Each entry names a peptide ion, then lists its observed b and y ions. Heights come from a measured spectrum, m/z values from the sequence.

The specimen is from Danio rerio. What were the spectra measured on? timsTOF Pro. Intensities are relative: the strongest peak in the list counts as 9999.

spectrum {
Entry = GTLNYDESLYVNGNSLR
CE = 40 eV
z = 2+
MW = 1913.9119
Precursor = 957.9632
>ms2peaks
272.160(2959) <b3>
288.203(720) <y2>
375.235(3359) <y3>
386.203(3759) <b4>
489.278(5678) <y4>
546.299(6078) <y5>
549.267(4799) <b5>
660.342(3278) <y6>
664.294(720) <b6>
759.411(3359) <y7>
793.336(2320) <b7>
880.368(4399) <b8>
922.474(9999) <y8>
993.452(720) <b9>
1035.558(2800) <y9>
1122.590(5200) <y10>
1156.516(6557) <b10>
1251.633(3120) <y11>
1366.660(4880) <y12>
}

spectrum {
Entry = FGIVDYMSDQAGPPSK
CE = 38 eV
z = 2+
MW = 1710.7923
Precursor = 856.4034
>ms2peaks
234.145(902) <y2>
318.181(6015) <b3>
331.198(1730) <y3>
417.250(7743) <b4>
428.250(4660) <y4>
485.272(1804) <y5>
532.277(4511) <b5>
556.309(4211) <y6>
684.367(3232) <y7>
695.340(752) <b6>
799.394(4436) <y8>
826.380(1730) <b7>
886.427(9999) <y9>
913.412(827) <b8>
1017.467(3459) <y10>
1028.439(1880) <b9>
1180.530(2707) <y11>
1227.535(1428) <b11>
1284.557(677) <b12>
1295.557(3908) <y12>
1394.626(1278) <y13>
}

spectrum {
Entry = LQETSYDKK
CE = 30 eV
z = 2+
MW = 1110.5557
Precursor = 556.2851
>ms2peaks
242.150(6816) <b2>
275.208(7255) <y2>
371.193(4069) <b3>
390.235(2788) <y3>
472.240(2478) <b4>
553.298(8232) <y4>
640.330(8095) <y5>
722.336(973) <b6>
741.378(3008) <y6>
837.362(442) <b7>
870.420(9999) <y7>
998.479(5663) <y8>
}

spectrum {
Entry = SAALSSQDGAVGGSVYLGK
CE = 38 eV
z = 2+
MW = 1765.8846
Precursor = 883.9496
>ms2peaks
204.134(1678) <y2>
230.114(7738) <b3>
317.218(3139) <y3>
343.198(9999) <b4>
430.230(6786) <b5>
480.282(4306) <y4>
517.262(803) <b6>
579.350(1825) <y5>
645.320(1606) <b7>
666.382(1533) <y6>
723.404(5693) <y7>
760.347(1606) <b8>
780.425(5473) <y8>
817.369(4233) <b9>
879.493(2481) <y9>
888.406(803) <b10>
950.531(1533) <y10>
987.474(2043) <b11>
1007.552(1387) <y11>
1044.496(2920) <b12>
1122.579(876) <y12>
1287.618(2920) <b15>
1337.670(803) <y14>
1424.702(2481) <y15>
}

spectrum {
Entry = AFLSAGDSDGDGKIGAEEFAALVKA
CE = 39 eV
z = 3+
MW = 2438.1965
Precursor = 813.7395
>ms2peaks
219.113(7314) <b2>
317.218(2837) <y3>
332.197(3432) <b3>
419.229(7016) <b4>
430.302(7612) <y4>
489.269(4477) <y9^2+>
490.266(6865) <b5>
501.340(4030) <y5>
572.377(3879) <y6>
673.888(3581) <y13^2+>
719.445(1642) <y7>
788.422(3432) <y16^2+>
796.365(4477) <b17^2+>
845.936(8803) <y17^2+>
848.488(3134) <y8>
864.373(5224) <b9>
889.452(4924) <y18^2+>
946.965(4775) <y19^2+>
969.939(1343) <b20^2+>
975.476(6118) <y20^2+>
977.530(1343) <y9>
1005.458(5971) <b21^2+>
1010.995(8061) <y21^2+>
1054.511(5224) <y22^2+>
1105.589(7016) <y11>
1111.053(9999) <y23^2+>
1111.534(1493) <b23^2+>
}

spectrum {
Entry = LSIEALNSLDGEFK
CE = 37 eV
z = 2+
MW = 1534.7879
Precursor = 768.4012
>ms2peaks
201.123(447) <b2>
294.181(2195) <y2>
314.207(3049) <b3>
423.224(2154) <y3>
443.250(4714) <b4>
480.245(9350) <y4>
514.287(1544) <b5>
595.272(3537) <y5>
627.371(1708) <b6>
708.356(406) <y6>
741.414(2479) <b7>
795.388(9999) <y7>
828.446(1626) <b8>
909.431(4145) <y8>
941.530(1382) <b9>
1022.515(2641) <y9>
1093.552(6176) <y10>
1113.579(894) <b11>
1222.595(2357) <y11>
1242.621(2032) <b12>
1335.679(366) <y12>
1422.711(366) <y13>
}

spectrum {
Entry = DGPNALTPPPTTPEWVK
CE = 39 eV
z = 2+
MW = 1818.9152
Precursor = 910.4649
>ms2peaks
246.181(4736) <y2>
384.151(3369) <b4>
432.261(5790) <y3>
455.188(7050) <b5>
568.273(7050) <b6>
658.356(3789) <y5>
669.320(9999) <b7>
759.404(1263) <y6>
766.373(2527) <b8>
863.426(2737) <b9>
957.504(2737) <y8>
960.479(4946) <b10>
1054.557(1053) <y9>
1151.609(7367) <y10>
1252.657(4736) <y11>
1436.778(947) <y13>
1647.874(947) <y15>
}

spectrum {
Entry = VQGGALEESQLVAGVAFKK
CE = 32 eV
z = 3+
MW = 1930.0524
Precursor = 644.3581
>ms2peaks
285.156(1500) <b3>
526.298(4834) <b6>
592.382(6830) <y5>
649.403(7499) <y6>
655.341(5497) <b7>
720.440(1666) <y7>
784.384(9330) <b8>
819.509(7001) <y8>
852.470(9999) <y17^2+>
932.593(5000) <y9>
999.474(3667) <b10>
1060.651(1666) <y10>
}

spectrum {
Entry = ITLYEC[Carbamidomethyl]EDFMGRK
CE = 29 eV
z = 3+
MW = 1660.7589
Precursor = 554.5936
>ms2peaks
215.139(1208) <b2>
360.235(3625) <y3>
491.276(1099) <y4>
521.726(8900) <y8^2+>
586.247(5605) <y9^2+>
620.329(4284) <b5>
638.344(4834) <y5>
667.779(7582) <y10^2+>
724.321(6264) <y11^2+>
753.371(3186) <y6>
774.845(9999) <y12^2+>
780.360(3955) <b6>
882.414(4834) <y7>
1024.429(1318) <b8>
1042.444(4724) <y8>
1171.487(3845) <y9>
1334.550(3515) <y10>
}